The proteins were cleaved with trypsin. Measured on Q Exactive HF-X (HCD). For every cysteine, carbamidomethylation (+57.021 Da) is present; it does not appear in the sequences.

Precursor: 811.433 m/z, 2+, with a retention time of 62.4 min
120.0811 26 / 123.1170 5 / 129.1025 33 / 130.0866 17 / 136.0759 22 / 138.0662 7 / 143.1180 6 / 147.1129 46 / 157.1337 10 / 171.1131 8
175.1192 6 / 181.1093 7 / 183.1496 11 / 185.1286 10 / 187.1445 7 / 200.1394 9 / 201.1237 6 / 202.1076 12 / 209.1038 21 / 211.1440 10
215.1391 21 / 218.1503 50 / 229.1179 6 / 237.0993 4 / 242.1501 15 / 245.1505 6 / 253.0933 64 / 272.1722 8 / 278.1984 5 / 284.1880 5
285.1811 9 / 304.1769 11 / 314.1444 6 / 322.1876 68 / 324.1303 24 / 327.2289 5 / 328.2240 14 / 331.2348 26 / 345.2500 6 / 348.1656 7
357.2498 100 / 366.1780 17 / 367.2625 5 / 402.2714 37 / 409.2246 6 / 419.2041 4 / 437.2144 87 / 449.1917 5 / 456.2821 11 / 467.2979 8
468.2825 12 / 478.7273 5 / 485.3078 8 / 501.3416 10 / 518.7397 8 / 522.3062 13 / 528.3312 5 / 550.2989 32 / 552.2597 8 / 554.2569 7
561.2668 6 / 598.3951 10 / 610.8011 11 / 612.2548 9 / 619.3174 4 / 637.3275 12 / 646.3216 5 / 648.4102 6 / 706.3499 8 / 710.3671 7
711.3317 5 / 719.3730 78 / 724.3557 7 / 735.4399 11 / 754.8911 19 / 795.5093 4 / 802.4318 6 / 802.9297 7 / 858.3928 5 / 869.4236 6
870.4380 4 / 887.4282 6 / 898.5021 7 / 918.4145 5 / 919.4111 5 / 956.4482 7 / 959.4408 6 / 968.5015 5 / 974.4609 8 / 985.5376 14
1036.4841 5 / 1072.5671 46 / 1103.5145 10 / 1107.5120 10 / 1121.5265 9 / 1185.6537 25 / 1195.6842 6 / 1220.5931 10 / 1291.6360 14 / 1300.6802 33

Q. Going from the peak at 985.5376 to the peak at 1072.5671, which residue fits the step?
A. The residue mass of serine (S) is 87.0320, which matches the gap of 87.0295.

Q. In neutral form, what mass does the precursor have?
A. Mass (neutral) 1620.851 Da, computed as (m/z − 1.00728) × 2.

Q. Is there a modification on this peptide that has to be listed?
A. No reportable modification.

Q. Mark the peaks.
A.
437.2144 → b4
719.3730 → y13^2
322.1876 → b3
253.0933 → int. HD
218.1503 → y2
147.1129 → y1
1072.5671 → y10
402.2714 → y4
1300.6802 → y12
129.1025 → y1-18
550.2989 → b5
120.0811 → immonium F
331.2348 → y3
1185.6537 → y11
324.1303 → int. AHD
136.0759 → immonium Y
209.1038 → int. AH
754.8911 → y14^2
130.0866 → y1-17
366.1780 → int. HDI
1291.6360 → b12
985.5376 → y9
522.3062 → a5
637.3275 → b6
610.8011 → b11^2
304.1769 → b3-18
735.4399 → y7
501.3416 → y5
157.1337 → a2
1220.5931 → b11
185.1286 → b2
1103.5145 → b10-18
200.1394 → y2-18
1121.5265 → b10
974.4609 → b9
552.2597 → b10-18^2
171.1131 → int. VA
706.3499 → b7-18
181.1093 → int. AH-28
898.5021 → y8
802.9297 → prec-18^2 isotope
956.4482 → b9-18
710.3671 → y13-18^2
869.4236 → b8-18
648.4102 → y6
201.1237 → y2-17
561.2668 → b10^2
229.1179 → int. DI
143.1180 → int. VA-28
802.4318 → prec-18^2
887.4282 → b8
968.5015 → y9-17
478.7273 → b9-18^2
646.3216 → b12^2
619.3174 → b6-18
419.2041 → b4-18

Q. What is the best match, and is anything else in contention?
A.
#1 IAHDISSYSFVALAK, probability 99%

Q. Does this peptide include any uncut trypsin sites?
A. It has none.

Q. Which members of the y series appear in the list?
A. y1, y2, y3, y4, y5, y6, y7, y8, y9, y10, y11, y12, y13 and y14.

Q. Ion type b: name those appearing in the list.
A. b2, b3, b4, b5, b6, b8, b9, b10, b11 and b12.

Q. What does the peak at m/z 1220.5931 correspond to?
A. Identity of m/z 1220.5931: b11 - the first 11 residues (IAHDISSYSFV), charge 1+.